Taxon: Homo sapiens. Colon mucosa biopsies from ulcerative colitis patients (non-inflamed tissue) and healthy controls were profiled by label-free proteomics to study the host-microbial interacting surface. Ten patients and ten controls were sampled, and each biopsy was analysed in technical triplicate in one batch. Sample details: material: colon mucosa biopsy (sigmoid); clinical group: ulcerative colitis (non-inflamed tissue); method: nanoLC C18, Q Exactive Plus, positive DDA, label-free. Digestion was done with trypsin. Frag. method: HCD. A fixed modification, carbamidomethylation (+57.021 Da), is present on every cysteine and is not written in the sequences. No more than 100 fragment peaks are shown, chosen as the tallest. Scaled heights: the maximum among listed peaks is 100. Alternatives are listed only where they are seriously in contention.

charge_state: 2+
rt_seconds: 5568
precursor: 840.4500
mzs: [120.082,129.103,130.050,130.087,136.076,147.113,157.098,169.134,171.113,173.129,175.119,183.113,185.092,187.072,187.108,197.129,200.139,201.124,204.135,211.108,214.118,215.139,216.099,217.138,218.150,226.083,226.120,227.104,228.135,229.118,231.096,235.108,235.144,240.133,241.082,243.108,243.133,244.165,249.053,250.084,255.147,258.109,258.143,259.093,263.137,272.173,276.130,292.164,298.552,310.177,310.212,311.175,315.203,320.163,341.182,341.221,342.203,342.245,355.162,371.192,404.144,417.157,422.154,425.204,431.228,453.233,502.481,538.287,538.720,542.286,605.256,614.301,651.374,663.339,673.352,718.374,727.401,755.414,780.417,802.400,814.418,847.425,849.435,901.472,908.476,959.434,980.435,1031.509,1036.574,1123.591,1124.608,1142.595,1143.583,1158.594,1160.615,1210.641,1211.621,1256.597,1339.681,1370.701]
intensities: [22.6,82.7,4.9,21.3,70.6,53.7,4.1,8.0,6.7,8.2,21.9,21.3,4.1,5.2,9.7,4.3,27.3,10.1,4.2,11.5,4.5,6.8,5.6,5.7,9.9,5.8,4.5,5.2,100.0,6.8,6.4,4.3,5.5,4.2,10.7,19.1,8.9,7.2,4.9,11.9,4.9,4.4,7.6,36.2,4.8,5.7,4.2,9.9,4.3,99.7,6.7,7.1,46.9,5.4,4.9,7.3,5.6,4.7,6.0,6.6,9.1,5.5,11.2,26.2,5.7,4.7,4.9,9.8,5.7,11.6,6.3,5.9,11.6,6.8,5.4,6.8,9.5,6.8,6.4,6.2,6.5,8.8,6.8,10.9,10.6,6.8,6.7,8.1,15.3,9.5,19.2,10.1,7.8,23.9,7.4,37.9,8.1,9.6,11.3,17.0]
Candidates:
1) LNLESSKQELIDYK	0.99
Mods: none
Elemental formula: C74H122N18O26
Calculated monoisotopic mass: 1678.8778 Da
From protein: Golgin subfamily A member 5 (GOLGA5, Q8TBA6)
Position in protein: 419-432
Protein's organism: Homo sapiens
Precursor neutral mass: 1678.885 Da
Residues whose order the peaks leave open: L1-N2
Fragment annotation: 129.103 y1-H2O+, 130.087 y1-NH3+, 136.076 imm(Y), 147.113 y1+, 200.139 a2+, 201.124 int(ID-CO), 211.108 b2-NH3+, 215.139 int(LE-CO), 228.135 b2+, 229.118 int(ID), 243.133 int(LE), 258.109 int(QE), 292.164 y2-H2O+, 310.177 y2+, 341.221 b3+, 342.203 int(LID), 371.192 int(QEL), 425.204 y3+, 431.228 int(SSKQ), 453.233 b4-NH3+, 538.287 y4+, 651.374 y5+, 718.374 y12-NH3++, 780.417 y6+, 908.476 y7+, 1036.574 y8+, 1123.591 y9+, 1124.608 b10-H2O+, 1142.595 b10+, 1210.641 y10+, 1339.681 y11+, 1370.701 b12+